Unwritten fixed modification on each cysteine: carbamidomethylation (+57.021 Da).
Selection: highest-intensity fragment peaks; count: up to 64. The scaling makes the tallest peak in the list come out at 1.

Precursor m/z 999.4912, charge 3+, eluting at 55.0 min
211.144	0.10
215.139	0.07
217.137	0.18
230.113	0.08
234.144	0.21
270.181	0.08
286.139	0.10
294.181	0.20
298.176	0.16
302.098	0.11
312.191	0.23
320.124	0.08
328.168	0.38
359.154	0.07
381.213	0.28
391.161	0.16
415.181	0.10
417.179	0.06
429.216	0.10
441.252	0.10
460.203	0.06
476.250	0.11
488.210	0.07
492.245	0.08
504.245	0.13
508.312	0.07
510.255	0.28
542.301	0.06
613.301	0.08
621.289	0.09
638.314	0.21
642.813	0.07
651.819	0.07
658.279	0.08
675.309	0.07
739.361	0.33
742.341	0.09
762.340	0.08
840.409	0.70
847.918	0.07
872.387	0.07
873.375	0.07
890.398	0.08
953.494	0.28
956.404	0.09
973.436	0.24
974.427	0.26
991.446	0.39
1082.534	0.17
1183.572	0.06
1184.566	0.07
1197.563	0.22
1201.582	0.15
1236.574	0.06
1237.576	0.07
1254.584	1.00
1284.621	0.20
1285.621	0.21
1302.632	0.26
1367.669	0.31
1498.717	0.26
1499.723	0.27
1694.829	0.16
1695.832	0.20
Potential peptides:
1. AGFDLGNSQTPITPVMIGDEITTQEFSK, 0.99
Mods: none
Monoisotopic mass: 2995.4485 Da
Explained intensity: 93%
Backbone bonds with an ion: 20 of 27
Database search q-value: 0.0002
Source protein: 8-amino-7-oxononanoate synthase (COPRO5265_1289, B5Y9Z4)
Organism: Coprothermobacter proteolyticus
Fragment assignments: y2 (234.144), y3 (381.213), y4 (510.255), y5 (638.314), y6 (739.361), y7 (840.409), y8 (953.494), y9 (1082.534), y10 (1197.563), y11 (1254.584), y12 (1367.669), y13 (1498.717), y15 (1694.829), y15++ (847.918), b4 (391.161), b5 (504.245), b7 (675.309), b8 (762.340), b9 (890.398), b10 (991.446), b12 (1201.582), b13 (1302.632), y4-H2O (492.245), y5-NH3 (621.289), y11-H2O (1236.574), b7-NH3 (658.279), b9-H2O (872.387), b9-NH3 (873.375), b10-H2O (973.436), b10-NH3 (974.427), b12-H2O (1183.572), b12-NH3 (1184.566), b13-H2O (1284.621), a5 (476.250), int(PI) (211.144), int(IT) (215.139), int(QT) (230.113), int(DLG) (286.139), int(TPI-H2O) (294.181), int(TPV) (298.176), int(GDE) (302.098), int(TPI) (312.191), int(GFD) (320.124), int(PVM) (328.168), int(TQE) (359.154), int(IGDE) (415.181), int(MIGD) (417.179), int(TPVM) (429.216), int(PVMI) (441.252), int(TTQE) (460.203), int(PITPV) (508.312), int(PVMIGD) (613.301), y11-H2O isotope (1237.576), b13-H2O isotope (1285.621), y13 isotope (1499.723), y15 isotope (1695.832)

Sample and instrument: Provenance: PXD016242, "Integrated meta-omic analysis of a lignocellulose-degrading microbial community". Sample conditions: organism: SEM1b microbial consortium (Ruminiclostridium thermocellum, Coprothermobacter proteolyticus, Methanothermobacter thermautotrophicus and others); material: cells from culture; medium: spruce cellulose medium; time: 13 h. Proteins were proteolysed with trypsin. The fragmentation method was HCD, and the measurements were made on Q Exactive.